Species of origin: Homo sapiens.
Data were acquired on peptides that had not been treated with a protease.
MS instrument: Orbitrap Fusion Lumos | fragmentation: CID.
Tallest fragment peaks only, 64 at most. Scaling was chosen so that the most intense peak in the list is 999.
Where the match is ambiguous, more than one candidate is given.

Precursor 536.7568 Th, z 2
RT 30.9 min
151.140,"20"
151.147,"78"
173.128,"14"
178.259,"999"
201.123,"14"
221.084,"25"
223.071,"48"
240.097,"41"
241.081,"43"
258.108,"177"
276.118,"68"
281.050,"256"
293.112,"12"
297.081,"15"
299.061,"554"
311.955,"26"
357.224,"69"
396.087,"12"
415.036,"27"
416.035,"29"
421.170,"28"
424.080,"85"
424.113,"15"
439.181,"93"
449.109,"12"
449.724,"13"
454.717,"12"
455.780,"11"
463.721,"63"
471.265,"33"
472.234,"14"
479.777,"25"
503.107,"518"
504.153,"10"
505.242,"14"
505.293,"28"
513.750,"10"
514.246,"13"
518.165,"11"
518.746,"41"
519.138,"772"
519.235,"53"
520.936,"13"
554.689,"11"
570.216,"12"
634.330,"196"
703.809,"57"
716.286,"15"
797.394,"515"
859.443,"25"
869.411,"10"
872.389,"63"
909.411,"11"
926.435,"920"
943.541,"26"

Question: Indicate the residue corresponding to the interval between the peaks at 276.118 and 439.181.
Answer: That is a gap of 163.063, so it matches tyrosine (Y) (residue mass 163.063).

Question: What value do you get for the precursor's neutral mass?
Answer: Take the m/z, subtract 1.00728, multiply what remains by 2, and you get 1071.499 Da.

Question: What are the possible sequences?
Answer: SLRNYYEQ
Confidence: 0.99

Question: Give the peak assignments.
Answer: b7 (926.435), b6 (797.394), b5 (634.330), y2-H2O (258.108), y3 (439.181), b3 (357.224), y2 (276.118), y6 (872.389), b7++ (463.721), b4 (471.265), y3-H2O (421.170), y5 (716.286), b2 (201.123), a2 (173.128), internal NYYE (570.216), b7-H2O++ (454.717), b7-NH3 (909.411)

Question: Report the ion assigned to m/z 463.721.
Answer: m/z 463.721 corresponds to b7++, i.e. the first 7 residues (SLRNYYE), charge 2+.

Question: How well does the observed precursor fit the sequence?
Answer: The theoretical value, m/z 536.7565, yields a relative error of +0.5 ppm.

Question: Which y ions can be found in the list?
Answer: y2, y3, y5 and y6.